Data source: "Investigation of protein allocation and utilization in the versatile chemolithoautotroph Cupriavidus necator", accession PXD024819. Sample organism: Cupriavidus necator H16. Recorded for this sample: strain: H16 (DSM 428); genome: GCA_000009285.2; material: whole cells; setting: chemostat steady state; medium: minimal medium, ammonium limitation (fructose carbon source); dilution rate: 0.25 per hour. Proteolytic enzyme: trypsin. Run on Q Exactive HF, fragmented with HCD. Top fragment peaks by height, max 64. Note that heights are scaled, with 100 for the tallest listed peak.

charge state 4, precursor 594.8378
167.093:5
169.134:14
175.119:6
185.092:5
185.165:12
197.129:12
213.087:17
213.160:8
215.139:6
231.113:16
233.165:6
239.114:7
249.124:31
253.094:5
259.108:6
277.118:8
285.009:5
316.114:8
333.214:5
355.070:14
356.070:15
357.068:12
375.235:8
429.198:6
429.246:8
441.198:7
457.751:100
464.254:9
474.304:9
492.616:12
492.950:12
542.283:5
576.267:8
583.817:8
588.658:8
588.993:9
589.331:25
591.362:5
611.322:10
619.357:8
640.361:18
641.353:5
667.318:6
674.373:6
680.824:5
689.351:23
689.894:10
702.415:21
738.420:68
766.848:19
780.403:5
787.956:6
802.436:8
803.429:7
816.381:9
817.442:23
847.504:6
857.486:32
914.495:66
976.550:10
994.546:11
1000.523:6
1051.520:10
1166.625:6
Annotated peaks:
m/z 857.49: y7
m/z 429.25: y7^2
m/z 994.55: y8
m/z 1166.63: y10
m/z 583.82: y10^2
m/z 640.36: y11^2
m/z 689.89: y12^2
m/z 738.42: y13^2
m/z 492.62: y13^3
m/z 787.96: y14^2
m/z 576.27: b5
m/z 689.35: b6
m/z 802.44: b7
m/z 233.17: a2
m/z 316.11: DEA internal
m/z 429.20: LDEA internal
m/z 619.36: PVLTAH internal
m/z 492.95: y13^3 13C
Hits:
#1 FLDEALIVPVLTAHPTEVQRK | 90%
Calculated mass: 2375.3213 Da; Mass error: +0.3 ppm; Residues whose order the peaks leave open: F1-A5, T12-A13, P15-K21
Likely interfering peptide: EFPDLDVSLR [z=2] - y1 175.12, b2 277.12, y3 375.24, y4 474.30, y5 589.33, y6 702.42, b7 816.38, y7 817.44, y8 914.50